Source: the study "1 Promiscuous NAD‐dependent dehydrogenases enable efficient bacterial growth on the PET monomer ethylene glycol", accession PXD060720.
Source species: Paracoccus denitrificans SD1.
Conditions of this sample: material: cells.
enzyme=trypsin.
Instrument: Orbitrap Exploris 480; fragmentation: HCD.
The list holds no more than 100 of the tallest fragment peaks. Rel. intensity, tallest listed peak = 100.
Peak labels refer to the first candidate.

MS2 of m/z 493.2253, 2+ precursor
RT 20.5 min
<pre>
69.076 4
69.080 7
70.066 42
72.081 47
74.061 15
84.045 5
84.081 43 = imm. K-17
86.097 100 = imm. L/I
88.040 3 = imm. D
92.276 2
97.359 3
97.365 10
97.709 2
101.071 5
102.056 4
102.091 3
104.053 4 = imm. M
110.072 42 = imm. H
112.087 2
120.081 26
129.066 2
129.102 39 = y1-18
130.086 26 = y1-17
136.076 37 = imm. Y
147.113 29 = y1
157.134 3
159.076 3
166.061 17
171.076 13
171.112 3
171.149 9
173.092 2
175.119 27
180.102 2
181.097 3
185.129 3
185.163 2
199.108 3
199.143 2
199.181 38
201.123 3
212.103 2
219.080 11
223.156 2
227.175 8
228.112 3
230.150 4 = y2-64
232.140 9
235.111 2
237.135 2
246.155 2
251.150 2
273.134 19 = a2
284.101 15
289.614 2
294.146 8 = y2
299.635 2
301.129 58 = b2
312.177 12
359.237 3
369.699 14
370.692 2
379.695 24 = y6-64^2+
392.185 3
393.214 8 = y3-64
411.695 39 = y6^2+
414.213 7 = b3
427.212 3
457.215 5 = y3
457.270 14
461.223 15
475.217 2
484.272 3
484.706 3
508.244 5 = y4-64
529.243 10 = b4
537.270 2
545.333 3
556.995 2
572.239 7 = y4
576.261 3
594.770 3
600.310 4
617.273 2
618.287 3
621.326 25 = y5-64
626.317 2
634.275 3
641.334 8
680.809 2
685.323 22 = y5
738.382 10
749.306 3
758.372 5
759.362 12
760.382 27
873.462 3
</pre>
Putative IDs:
* YHLDYM(ox)K (firm)
Elemental formula: C45H64N10O13S; Monoisotopic mass: 984.4375 Da; Precursor mass error: -1.5 ppm; Share of listed intensity explained: 51%; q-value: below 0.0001; Protein: Glutathione S-transferase, N-terminal domain (Pden_2289, A1B4D6); Location: 169-175